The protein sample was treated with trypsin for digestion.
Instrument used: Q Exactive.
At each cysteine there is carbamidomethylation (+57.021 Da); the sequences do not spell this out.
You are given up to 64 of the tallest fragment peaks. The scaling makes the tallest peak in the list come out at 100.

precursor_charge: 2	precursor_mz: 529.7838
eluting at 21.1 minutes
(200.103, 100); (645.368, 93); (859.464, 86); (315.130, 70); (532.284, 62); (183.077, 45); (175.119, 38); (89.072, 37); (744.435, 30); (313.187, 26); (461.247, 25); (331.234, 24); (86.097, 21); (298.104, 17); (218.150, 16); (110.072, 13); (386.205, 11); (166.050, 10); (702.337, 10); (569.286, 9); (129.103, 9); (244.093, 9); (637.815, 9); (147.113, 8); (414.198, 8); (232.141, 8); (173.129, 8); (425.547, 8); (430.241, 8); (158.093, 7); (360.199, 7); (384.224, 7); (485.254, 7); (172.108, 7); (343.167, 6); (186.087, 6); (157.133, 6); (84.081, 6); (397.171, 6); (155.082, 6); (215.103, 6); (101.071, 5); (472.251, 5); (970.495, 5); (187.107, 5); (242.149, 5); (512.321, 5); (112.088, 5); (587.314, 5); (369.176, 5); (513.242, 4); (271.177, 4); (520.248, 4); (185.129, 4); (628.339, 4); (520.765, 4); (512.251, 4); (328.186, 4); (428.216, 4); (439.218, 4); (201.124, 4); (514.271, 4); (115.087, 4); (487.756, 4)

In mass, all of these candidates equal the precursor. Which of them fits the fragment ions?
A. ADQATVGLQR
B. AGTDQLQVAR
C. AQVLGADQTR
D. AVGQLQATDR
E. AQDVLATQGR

E fits best.

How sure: 99%
Fragment assignments:
  175.119 y1
  232.141 y2
  360.199 y3
  461.247 y4
  532.284 y5
  645.368 y6
  744.435 y7
  859.464 y8
  200.103 b2
  315.130 b3
  414.198 b4
  158.093 y1-NH3
  514.271 y5-H2O
  628.339 y6-NH3
  970.495 y9-NH3
  485.254 y9-H2O++
  183.077 b2-NH3
  298.104 b3-NH3
  397.171 b4-NH3
  172.108 a2
  386.205 a4
  157.133 LA-CO internal
  185.129 LA internal
  186.087 QG internal
  187.107 DV-CO internal
  215.103 DV internal
  244.093 QD internal
  328.186 DVL internal
  86.097 L/I immonium
  101.071 Q immonium
  112.088 R-NH3 immonium